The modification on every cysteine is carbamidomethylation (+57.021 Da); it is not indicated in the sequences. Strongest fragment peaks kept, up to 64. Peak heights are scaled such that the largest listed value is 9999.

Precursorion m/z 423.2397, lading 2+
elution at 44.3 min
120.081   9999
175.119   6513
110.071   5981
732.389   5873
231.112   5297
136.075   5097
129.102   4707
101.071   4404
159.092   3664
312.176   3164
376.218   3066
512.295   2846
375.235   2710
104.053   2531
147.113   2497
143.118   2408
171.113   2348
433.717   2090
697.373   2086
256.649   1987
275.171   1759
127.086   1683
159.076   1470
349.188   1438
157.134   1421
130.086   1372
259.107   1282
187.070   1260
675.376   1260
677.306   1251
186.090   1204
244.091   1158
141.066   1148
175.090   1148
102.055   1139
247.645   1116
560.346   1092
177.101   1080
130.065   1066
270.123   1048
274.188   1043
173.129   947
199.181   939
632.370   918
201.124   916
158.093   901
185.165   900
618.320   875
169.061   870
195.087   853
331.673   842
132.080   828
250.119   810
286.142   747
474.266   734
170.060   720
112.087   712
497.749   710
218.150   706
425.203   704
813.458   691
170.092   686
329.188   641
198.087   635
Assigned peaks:
732.389,y8
129.102,y1-H2O
376.218,y4
147.113,y1
143.118,a2
171.113,b2
275.171,y3
130.086,y1-NH3
675.376,y7
560.346,y6
201.124,y2-NH3
286.142,b3
218.150,y2
329.188,y7-H2O²⁺
Proposed sequence: IGDAITGAK - very high
Chemical formula: C36H64N10O13 | Calculated monoisotopic mass: 844.4654 Da | Bonds covered: 7 of 8 | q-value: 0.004 | Species: Cupriavidus metallidurans | Observed mass: 844.465 Da | Termini: one end was not made by the enzyme | Order not shown by the fragments: A4-I5

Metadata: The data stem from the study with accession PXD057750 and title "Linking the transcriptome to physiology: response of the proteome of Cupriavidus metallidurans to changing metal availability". The sample is from Cupriavidus metallidurans CH34. Recorded for this sample: medium: Tris-buffered mineral salt medium with sodium gluconate. Protease for the digest: trypsin. Which instrument and fragmentation? Orbitrap Exploris 480 and HCD.